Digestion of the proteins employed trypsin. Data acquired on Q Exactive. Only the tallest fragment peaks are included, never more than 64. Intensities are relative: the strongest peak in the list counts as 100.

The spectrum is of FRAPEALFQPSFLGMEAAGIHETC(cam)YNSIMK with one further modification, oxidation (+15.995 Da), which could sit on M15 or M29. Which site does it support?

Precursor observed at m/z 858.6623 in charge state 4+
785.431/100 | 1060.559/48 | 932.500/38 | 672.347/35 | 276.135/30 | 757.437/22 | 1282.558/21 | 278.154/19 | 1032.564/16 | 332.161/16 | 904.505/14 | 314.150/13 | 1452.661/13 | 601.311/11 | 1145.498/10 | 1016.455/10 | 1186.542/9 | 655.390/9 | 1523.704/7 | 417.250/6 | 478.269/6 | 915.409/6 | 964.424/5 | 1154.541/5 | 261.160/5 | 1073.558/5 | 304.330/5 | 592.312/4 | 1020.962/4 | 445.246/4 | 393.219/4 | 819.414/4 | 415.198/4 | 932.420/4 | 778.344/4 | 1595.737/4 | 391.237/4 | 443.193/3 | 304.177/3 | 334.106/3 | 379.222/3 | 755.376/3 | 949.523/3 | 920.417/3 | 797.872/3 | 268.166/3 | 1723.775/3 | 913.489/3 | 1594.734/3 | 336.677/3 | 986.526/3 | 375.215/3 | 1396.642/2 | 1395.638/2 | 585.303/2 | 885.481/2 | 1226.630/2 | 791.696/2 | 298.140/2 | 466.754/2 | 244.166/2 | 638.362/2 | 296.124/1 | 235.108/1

Putting the modification on M15 matches y2 at 278.154, y10 at 1282.558 and y12 at 1452.661; putting it on M29 does not. The modification lies on M15, hence FRAPEALFQPSFLGM(ox)EAAGIHETC(cam)YNSIMK.

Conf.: 0.99
Peak assignments: 278.154 y2, 391.237 y3, 478.269 y4, 592.312 y5, 755.376 y6, 915.409 y7, 1016.455 y8, 1145.498 y9, 1282.558 y10, 1395.638 y11, 1452.661 y12, 1523.704 y13, 1594.734 y14, 797.872 y14++, 1723.775 y15, 964.424 y17++, 1020.962 y18++, 1186.542 y21++, 304.177 b2, 375.215 b3, 601.311 b5, 672.347 b6, 336.677 b6++, 785.431 b7, 393.219 b7++, 932.500 b8, 466.754 b8++, 1060.559 b9, 932.420 y17-CH4SO++, 1154.541 y21-CH4SO++, 1226.630 b11-H2O, 757.437 a7, 904.505 a8, 1032.564 a9, 235.108 internal-SF, 261.160 internal-LF, 276.135 internal-FQ, 298.140 internal-APE, 314.150 internal-PSF-H2O, 332.161 internal-PSF, 334.106 internal-GM(ox)E, 445.246 internal-PSFL, 1396.642 y11 M+1, 1595.737 y14 M+1